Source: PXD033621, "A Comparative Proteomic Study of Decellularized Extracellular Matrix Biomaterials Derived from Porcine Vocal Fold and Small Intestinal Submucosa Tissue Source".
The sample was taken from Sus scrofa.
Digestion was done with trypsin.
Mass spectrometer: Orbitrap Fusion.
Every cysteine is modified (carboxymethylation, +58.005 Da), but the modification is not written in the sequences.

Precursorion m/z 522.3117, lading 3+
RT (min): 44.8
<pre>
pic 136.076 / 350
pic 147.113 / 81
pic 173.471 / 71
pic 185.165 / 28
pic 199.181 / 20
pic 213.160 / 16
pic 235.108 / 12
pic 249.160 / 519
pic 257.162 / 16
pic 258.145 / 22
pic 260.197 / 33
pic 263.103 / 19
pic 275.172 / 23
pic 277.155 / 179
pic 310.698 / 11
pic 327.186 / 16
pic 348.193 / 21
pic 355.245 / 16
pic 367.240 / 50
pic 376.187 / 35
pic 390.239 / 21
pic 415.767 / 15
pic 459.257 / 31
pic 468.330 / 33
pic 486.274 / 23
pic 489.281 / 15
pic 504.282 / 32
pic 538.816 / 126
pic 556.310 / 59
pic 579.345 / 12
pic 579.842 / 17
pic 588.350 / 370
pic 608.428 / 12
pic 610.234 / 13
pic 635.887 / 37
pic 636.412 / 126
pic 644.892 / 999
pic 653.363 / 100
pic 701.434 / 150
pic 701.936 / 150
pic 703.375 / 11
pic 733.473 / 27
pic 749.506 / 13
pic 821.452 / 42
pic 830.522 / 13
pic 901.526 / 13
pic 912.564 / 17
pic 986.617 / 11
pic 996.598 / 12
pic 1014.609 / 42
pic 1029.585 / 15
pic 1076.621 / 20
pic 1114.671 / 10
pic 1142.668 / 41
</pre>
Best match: YLIVVRPAPPPSQK (0.99)
Mods: none
Elemental formula: C74H121N19O18
Monoisotopic mass: 1563.9137 Da
Error: -0.3 ppm
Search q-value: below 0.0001
Annotated peaks: 147.113 y1+ | 275.172 y2+ | 459.257 y4+ | 556.310 y5+ | 653.363 y6+ | 327.186 y6++ | 821.452 y8+ | 489.281 y9++ | 1076.621 y10+ | 538.816 y10++ | 588.350 y11++ | 644.892 y12++ | 701.434 y13++ | 277.155 b2+ | 390.239 b3+ | 912.564 b8+ | 257.162 y2-H2O+ | 258.145 y2-NH3+ | 579.345 y11-H2O++ | 579.842 y11-NH3++ | 635.887 y12-H2O++ | 249.160 a2+ | 185.165 int. IV-CO | 213.160 int. IV | 355.245 int. VVR | 468.330 int. IVVR | 136.076 imm Y | 701.936 y13++ isotope